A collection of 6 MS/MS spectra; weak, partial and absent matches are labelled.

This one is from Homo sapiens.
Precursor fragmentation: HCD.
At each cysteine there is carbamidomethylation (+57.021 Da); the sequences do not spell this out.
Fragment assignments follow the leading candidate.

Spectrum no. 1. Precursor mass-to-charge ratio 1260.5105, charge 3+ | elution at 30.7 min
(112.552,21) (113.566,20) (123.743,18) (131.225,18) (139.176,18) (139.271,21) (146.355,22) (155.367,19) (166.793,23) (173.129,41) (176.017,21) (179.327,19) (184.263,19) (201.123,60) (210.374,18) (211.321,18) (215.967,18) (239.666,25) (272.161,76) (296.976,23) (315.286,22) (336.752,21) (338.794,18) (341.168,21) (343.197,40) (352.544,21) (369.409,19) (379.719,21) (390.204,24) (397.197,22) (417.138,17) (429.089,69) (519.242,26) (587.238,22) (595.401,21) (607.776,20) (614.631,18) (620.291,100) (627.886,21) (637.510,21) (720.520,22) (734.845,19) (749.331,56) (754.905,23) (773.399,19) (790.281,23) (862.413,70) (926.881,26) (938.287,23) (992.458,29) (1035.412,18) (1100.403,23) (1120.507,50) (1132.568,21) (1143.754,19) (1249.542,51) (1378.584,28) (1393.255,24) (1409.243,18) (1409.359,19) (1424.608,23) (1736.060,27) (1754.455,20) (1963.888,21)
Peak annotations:
- 173.129: a2
- 201.123: b2
- 272.161: b3
- 343.197: b4
- 390.204: y3
- 519.242: y4
- 620.291: y5
- 749.331: y6
- 862.413: y7
- 926.881: y15++
- 1120.507: y9
- 1249.542: y10
- 1378.584: y11
- 1424.608: b13
Call: SLAAAQEEDHEDQTDTEGEDTEEEEELETEENK, 90%

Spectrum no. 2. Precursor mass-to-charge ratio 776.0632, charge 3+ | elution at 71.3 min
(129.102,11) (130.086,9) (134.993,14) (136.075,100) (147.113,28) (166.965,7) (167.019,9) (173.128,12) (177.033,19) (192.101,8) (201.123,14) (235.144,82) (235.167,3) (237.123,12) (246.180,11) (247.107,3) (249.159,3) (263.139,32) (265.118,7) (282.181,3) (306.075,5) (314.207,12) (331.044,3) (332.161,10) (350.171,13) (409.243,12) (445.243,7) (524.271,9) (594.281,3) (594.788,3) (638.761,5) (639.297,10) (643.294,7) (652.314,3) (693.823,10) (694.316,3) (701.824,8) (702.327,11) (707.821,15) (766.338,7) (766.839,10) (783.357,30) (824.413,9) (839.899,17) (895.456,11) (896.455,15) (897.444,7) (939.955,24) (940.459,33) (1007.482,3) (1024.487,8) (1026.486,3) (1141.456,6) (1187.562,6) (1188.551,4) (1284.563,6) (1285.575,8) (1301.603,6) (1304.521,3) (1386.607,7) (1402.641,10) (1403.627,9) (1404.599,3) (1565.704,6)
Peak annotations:
- 129.102: y1-H2O
- 130.086: y1-NH3
- 136.075: imm(Y)
- 147.113: y1
- 173.128: int(IS-CO)
- 201.123: int(IS)
- 235.144: int(YV-CO)
- 237.123: int(YT-CO)
- 246.180: y2
- 247.107: int(YT-H2O)
- 263.139: int(YV)
- 265.118: int(YT)
- 314.207: int(ISL)
- 409.243: y3
- 524.271: y4
- 594.281: y10++
- 594.788: y10++ isotope
- 639.297: y5
- 701.824: y12++
- 702.327: y12++ isotope
- 783.357: y13++
- 824.413: y7
- 839.899: y14++
- 895.456: y8
- 939.955: y16++
- 940.459: y16++ isotope
- 1024.487: y9
- 1187.562: y10
- 1284.563: y11-NH3
- 1285.575: y11-NH3 isotope
- 1301.603: y11
- 1402.641: y12
- 1565.704: y13
Call: (+43.01)-KYISLIYTNYEAGKDDYVK, 90%

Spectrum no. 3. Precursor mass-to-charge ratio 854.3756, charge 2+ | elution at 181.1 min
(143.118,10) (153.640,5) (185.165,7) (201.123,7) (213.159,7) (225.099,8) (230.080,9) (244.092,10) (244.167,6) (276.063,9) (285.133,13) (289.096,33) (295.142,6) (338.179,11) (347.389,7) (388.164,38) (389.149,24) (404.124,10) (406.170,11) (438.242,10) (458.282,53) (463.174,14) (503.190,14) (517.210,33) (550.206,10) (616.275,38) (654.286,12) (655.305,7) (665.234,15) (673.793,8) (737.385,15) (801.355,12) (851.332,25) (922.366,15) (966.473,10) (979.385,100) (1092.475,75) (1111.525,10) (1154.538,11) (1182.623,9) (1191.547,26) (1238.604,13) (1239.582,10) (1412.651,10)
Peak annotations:
- 185.165: int(VI-CO)
- 201.123: a2
- 213.159: int(VI)
- 225.099: int(SH)
- 276.063: int(N(+0.98)C)
- 285.133: int(HF)
- 289.096: int(CQ)
- 388.164: int(CQV)
- 389.149: b3
- 404.124: int(N(+0.98)CQ)
- 463.174: y3
- 503.190: int(N(+0.98)CQV)
- 517.210: b4
- 550.206: y4
- 616.275: b5
- 665.234: y5
- 851.332: y7
- 922.366: y8
- 979.385: y9
- 1092.475: y10
- 1191.547: y11
Call: LN(+0.98)CQVIGASVDSHFC, 85% or LNCQ(+0.98)VIGASVDSHFC, 10%
Too few site-determining ions to place the modification firmly.

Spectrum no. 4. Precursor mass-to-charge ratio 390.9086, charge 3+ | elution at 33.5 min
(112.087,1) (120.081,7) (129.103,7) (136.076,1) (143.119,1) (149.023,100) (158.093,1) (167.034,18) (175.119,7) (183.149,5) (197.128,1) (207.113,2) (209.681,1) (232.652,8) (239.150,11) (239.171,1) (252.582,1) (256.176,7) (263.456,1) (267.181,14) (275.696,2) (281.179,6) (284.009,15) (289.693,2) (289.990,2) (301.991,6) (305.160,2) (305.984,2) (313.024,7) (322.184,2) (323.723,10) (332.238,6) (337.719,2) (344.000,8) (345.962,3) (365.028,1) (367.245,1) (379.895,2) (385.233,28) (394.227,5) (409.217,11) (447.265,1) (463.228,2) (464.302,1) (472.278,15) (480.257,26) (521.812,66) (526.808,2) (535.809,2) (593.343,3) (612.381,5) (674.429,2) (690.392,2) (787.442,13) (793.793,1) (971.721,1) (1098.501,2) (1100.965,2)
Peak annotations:
- 112.087: imm(R-NH3)
- 120.081: imm(F)
- 158.093: y1-NH3
- 175.119: y1
- 232.652: b4-NH3++
- 256.176: int(VR)
- 281.179: b5-NH3++
- 289.693: b5++
- 305.160: y2-NH3
- 322.184: y2
- 337.719: b6-NH3++
- 367.245: b3-NH3
- 385.233: precursor-NH3+++
- 394.227: y7++
- 409.217: y3
- 463.228: y4-NH3
- 464.302: b4-NH3
- 472.278: y8++
- 480.257: y4
- 521.812: y9++
- 593.343: y5
- 674.429: b6-NH3
- 690.392: y6
- 787.442: y7
Call: KVRPPLASFR, 99%

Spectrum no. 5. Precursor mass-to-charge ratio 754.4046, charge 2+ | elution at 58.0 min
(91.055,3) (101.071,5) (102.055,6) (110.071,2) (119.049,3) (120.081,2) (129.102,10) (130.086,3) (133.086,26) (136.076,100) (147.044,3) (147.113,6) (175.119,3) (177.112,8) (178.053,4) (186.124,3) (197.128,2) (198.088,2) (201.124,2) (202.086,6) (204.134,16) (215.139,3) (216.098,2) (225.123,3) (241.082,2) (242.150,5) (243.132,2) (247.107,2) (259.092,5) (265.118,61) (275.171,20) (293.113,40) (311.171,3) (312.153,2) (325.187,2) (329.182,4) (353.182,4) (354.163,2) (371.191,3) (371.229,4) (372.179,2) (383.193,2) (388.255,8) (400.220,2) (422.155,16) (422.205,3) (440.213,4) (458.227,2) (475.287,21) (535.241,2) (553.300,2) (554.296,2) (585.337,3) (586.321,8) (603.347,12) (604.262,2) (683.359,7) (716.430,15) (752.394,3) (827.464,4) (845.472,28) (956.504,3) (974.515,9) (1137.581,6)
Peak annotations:
- 101.071: imm(Q)
- 102.055: a1
- 129.102: y1-H2O
- 130.086: y1-NH3
- 136.076: imm(Y)
- 147.113: y1
- 186.124: y2-H2O
- 198.088: int(QS-H2O)
- 201.124: int(SL)
- 204.134: y2
- 215.139: a2
- 216.098: int(QS)
- 225.123: b2-H2O
- 241.082: int(EE-H2O)
- 242.150: int(LQ)
- 243.132: b2
- 259.092: int(EE)
- 265.118: int(YE-CO)
- 275.171: y3
- 293.113: int(YE)
- 311.171: int(LQS-H2O)
- 329.182: int(LQS)
- 353.182: int(ELQ-H2O)
- 354.163: int(EEL-H2O)
- 371.191: int(ELQ)
- 371.229: b3
- 372.179: int(EEL)
- 388.255: y4
- 400.220: int(QSLA)
- 422.155: int(YEE)
- 458.227: int(ELQS)
- 475.287: y5
- 535.241: int(YEEL)
- 585.337: y6-H2O
- 586.321: y6-NH3
- 603.347: y6
- 716.430: y7
- 827.464: y8-H2O
- 845.472: y8
- 956.504: y9-H2O
- 974.515: y9
- 1137.581: y10
Call: Q(+0.98)IKYEELQSLAGK, 99%

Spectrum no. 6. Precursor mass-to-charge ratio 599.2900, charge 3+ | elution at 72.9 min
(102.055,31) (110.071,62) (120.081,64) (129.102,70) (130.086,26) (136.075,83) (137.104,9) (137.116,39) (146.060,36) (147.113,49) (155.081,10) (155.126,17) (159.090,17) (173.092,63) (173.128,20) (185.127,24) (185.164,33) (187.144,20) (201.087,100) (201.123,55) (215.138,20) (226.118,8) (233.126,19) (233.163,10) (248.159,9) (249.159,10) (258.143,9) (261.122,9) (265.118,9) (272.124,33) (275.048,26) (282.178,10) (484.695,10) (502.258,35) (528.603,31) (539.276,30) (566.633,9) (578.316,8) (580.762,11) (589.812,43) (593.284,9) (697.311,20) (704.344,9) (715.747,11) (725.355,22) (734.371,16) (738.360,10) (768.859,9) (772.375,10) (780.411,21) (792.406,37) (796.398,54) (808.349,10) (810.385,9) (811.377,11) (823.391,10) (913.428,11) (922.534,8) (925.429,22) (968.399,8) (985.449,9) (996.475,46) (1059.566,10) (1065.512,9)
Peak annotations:
- 102.055: imm(E)
- 129.102: y1-H2O
- 130.086: y1-NH3
- 136.075: imm(Y)
- 147.113: y1
- 159.090: imm(W)
- 173.092: a2
- 201.087: b2
- 248.159: y2
- 272.124: int(AEA)
- 539.276: y4
- 593.284: precursor-H2O+++
- 725.355: y5
- 796.398: y6
- 925.429: y7
- 996.475: y8
Call: AQ(+0.98)RSRAEAEAWYQTK, 80% or AQRSRAEAEAWYQTK as its M+1 isotope, 10%
Either deamidation, or the instrument picked a heavier isotope.